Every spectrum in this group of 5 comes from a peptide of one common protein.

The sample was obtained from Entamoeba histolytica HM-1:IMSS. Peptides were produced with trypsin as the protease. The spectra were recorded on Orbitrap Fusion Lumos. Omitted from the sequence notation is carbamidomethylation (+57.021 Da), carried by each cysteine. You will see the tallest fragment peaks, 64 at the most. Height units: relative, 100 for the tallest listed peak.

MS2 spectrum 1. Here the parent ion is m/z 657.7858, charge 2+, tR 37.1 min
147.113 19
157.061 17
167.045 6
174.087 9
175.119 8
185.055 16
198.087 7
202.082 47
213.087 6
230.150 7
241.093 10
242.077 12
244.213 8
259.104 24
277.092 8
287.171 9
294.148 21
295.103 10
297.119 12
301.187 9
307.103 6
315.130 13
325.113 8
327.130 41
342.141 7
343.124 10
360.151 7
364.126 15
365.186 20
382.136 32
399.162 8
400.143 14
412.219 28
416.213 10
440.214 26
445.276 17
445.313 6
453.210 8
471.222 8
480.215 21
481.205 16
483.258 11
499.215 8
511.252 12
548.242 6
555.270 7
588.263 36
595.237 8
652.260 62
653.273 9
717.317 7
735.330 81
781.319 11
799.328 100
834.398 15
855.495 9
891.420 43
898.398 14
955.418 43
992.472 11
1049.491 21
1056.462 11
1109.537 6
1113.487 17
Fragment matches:
147.113	y1 +K
294.148	y2 +M[Oxidation]
365.186	y3 +A
480.215	y4 +D
595.237	y5 +D
652.260	y6 +G
799.328	y7 +F
898.398	y8 +V
955.418	y9 +G
1056.462	y10 +T
1113.487	y11 +G
202.082	b2 +SN
259.104	b3 +G
360.151	b4 +T
230.150	y2-CH4SO
301.187	y3-CH4SO
416.213	y4-CH4SO
588.263	y6-CH4SO
735.330	y7-CH4SO
781.319	y7-H2O
834.398	y8-CH4SO
891.420	y9-CH4SO
992.472	y10-CH4SO
1049.491	y11-CH4SO
548.242	y11-H2O++
185.055	b2-NH3
241.093	b3-H2O
242.077	b3-NH3
342.141	b4-H2O
343.124	b4-NH3
399.162	b5-H2O
400.143	b5-NH3
499.215	b6-NH3
174.087	a2
Potential peptides: {"SNGTGVFGDDAM[Oxidation]K": 0.99}

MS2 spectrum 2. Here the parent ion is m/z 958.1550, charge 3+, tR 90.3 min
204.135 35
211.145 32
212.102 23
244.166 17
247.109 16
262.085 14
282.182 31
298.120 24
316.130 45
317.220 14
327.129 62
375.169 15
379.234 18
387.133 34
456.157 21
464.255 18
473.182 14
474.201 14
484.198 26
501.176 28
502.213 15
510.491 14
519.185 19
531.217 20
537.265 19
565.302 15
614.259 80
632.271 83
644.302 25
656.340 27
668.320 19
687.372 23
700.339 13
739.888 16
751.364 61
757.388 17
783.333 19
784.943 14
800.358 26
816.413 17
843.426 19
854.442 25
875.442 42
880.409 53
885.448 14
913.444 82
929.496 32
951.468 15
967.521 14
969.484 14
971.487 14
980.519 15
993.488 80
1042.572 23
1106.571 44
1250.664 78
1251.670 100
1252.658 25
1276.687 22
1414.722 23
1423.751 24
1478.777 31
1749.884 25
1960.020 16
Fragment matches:
204.135	y2 +GK
317.220	y3 +L
464.255	y4 +M[Oxidation]
565.302	y5 +T
751.364	y7 +GE
880.409	y8 +E
993.488	y9 +L
1106.571	y10 +L
1276.687	y12 +GL
1423.751	y13 +F
1749.884	y16 +PND
875.442	y16++
1960.020	y18 +PL
980.519	y18++
519.185	b4
632.271	b5 +L
800.358	b7 +PA
913.444	b8 +I
687.372	y7-CH4SO
816.413	y8-CH4SO
929.496	y9-CH4SO
1042.572	y10-CH4SO
971.487	y18-H2O++
387.133	b3-H2O
501.176	b4-H2O
614.259	b5-H2O
783.333	b7-NH3
885.448	a8
211.145	internal LP
212.102	internal PN
262.085	internal M[Oxidation]N
282.182	internal LPA
327.129	internal PND
375.169	internal M[Oxidation]NL
379.234	internal PAIP
474.201	internal PNDF
531.217	internal PNDFG
537.265	internal PLPND
644.302	internal PNDFGL
Potential peptides: {"EQM[Oxidation]NLPAIPLPNDFGLLLEGETM[Oxidation]LGK": 0.99}

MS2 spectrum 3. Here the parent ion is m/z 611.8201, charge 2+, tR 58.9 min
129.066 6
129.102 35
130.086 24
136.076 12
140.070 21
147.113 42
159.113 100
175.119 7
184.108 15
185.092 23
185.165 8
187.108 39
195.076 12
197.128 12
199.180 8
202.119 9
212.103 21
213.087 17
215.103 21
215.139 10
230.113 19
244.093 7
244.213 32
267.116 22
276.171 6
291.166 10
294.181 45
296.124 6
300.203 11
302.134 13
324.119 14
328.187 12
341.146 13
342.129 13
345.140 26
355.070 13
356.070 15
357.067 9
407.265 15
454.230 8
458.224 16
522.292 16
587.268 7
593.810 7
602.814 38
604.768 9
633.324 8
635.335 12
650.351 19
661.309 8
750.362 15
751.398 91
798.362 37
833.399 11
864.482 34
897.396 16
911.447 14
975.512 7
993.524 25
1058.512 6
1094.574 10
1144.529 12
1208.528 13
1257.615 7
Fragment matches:
147.113	y1 +K
294.181	y2 +F
407.265	y3 +I
522.292	y4 +D
650.351	y5 +Q
751.398	y6 +T
864.482	y7 +I
993.524	y8 +E
1094.574	y9 +T
230.113	b2 +QT
129.102	y1-H2O
130.086	y1-NH3
276.171	y2-H2O
633.324	y5-NH3
975.512	y8-H2O
212.103	b2-H2O
213.087	b2-NH3
341.146	b3-H2O
342.129	b3-NH3
454.230	b4-H2O
798.362	b7-H2O
911.447	b8-H2O
1058.512	b9-H2O
202.119	a2
602.814	parent-H2O++
197.128	internal IT-H2O
215.139	internal IT
244.093	internal QD
345.140	internal TQD
458.224	internal ITQD
Potential peptides: {"QTEITQDIFK": 0.99}

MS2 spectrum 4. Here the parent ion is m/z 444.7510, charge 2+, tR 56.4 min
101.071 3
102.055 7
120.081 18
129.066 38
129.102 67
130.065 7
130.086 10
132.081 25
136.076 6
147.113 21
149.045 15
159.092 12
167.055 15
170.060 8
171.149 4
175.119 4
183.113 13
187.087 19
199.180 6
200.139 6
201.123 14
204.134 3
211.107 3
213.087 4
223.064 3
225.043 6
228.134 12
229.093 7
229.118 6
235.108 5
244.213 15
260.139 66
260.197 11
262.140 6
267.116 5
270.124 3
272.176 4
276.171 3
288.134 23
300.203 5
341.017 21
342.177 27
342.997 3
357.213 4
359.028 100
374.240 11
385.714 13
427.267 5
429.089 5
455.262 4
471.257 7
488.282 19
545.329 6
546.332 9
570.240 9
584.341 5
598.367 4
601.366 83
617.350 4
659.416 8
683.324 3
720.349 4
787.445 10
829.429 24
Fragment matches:
147.113	y1 +K
260.197	y2 +L
374.240	y3 +N
488.282	y4 +N
601.366	y5 +L
787.445	y6 +W
288.134	b2 +TW
129.102	y1-H2O
130.086	y1-NH3
357.213	y3-NH3
471.257	y4-NH3
584.341	y5-NH3
385.714	y6-NH3++
270.124	b2-H2O
260.139	a2
342.177	internal LNN
455.262	internal LNNL
159.092	immonium W
Potential peptides: {"TWLNNLK": 0.99}

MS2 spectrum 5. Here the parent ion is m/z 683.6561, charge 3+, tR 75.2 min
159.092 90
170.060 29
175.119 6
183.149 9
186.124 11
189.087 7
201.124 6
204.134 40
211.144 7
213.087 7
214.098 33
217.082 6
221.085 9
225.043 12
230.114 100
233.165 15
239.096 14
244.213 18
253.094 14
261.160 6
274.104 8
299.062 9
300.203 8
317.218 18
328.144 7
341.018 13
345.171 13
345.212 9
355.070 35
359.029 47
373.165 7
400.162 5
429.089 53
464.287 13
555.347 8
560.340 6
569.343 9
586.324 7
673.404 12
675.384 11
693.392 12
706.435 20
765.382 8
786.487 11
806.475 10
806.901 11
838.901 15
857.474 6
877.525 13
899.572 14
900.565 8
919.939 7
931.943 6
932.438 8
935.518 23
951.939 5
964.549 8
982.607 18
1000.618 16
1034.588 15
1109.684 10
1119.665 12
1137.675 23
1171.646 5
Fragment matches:
204.134	y2 +GK
317.218	y3 +L
464.287	y4 +F
693.392	y6 +TQ
806.475	y7 +L
935.518	y8 +E
1034.588	y9 +V
1171.646	y10 +H
586.324	y10++
765.382	y13++ +DNE
838.901	y14++ +M[Oxidation]
931.943	y15++ +W
373.165	b2 +WW
186.124	y2-H2O
675.384	y6-H2O
806.901	y14-CH4SO++
345.171	a2
159.092	immonium W
932.438	y15++ M+1
Potential peptides: {"WWM[Oxidation]DNEHVELTQFLGK": 0.99}

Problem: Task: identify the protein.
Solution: methionine--tRNA ligase (EHI_079860, C4M2K7).

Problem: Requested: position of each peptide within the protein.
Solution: QTEITQDIFK (112-121), TWLNNLK (234-240), WWMDNEHVELTQFLGK (288-303), SNGTGVFGDDAMK (346-358), EQMNLPAIPLPNDFGLLLEGETMLGK (517-542).

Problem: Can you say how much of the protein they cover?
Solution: 72 of 754 residues covered (10%).